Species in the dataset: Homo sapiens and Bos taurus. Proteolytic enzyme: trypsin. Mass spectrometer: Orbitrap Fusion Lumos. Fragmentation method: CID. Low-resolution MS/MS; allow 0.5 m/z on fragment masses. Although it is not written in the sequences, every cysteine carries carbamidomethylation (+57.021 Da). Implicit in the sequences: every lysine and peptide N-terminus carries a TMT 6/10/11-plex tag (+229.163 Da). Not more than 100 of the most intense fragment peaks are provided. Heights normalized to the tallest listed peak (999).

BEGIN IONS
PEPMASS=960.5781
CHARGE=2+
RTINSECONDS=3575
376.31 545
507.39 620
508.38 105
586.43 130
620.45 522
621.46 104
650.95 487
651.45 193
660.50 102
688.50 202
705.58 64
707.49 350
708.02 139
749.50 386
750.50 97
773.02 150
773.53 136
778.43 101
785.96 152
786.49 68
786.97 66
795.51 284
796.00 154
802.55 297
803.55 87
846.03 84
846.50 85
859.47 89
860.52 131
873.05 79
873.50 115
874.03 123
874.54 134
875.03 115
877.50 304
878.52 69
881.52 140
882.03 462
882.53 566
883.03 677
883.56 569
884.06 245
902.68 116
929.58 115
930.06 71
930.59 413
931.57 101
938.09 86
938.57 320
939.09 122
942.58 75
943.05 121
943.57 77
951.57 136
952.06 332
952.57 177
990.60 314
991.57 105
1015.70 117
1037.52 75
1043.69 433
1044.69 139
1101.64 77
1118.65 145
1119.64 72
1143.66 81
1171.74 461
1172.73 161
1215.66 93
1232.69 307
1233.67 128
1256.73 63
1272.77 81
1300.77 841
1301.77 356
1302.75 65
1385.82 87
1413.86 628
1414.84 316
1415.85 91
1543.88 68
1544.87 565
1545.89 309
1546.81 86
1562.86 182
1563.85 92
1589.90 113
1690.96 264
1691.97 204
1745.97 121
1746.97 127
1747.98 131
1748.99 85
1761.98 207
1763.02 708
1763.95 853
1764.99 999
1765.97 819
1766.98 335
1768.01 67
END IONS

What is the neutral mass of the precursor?
That works out to 1919.142 Da: (m/z − 1.00728) × 2.

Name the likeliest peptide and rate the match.
  TKNQLQEIMK | secure, 99%

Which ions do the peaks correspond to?
mz,ion
376.31,y1
507.39,y2
508.38,y2 isotope
586.43,b6++
620.45,y3
621.46,y3 isotope
650.95,b7++
660.50,a2
688.50,b2
707.49,b8++
749.50,y4
750.50,y4 isotope
773.02,b9++
786.49,y9-H2O++
795.51,y9++
802.55,b3
803.55,b3 isotope
859.47,y5-H2O
860.52,y5-NH3
877.50,y5
878.52,y5 isotope
902.68,a4
930.59,b4
931.57,b4 isotope
952.06,precursor-H2O++
990.60,y6
991.57,y6 isotope
1015.70,a5
1043.69,b5
1044.69,b5 isotope
1101.64,y7-NH3
1118.65,y7
1119.64,y7 isotope
1171.74,b6
1172.73,b6 isotope
1215.66,y8-NH3
1232.69,y8
1233.67,y8 isotope
1272.77,a7
1300.77,b7
1301.77,b7 isotope
1413.86,b8
1414.84,b8 isotope
1544.87,b9
1545.89,b9 isotope
1589.90,y9

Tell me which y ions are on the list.
y1, y2, y3, y4, y5, y6, y7, y8 and y9.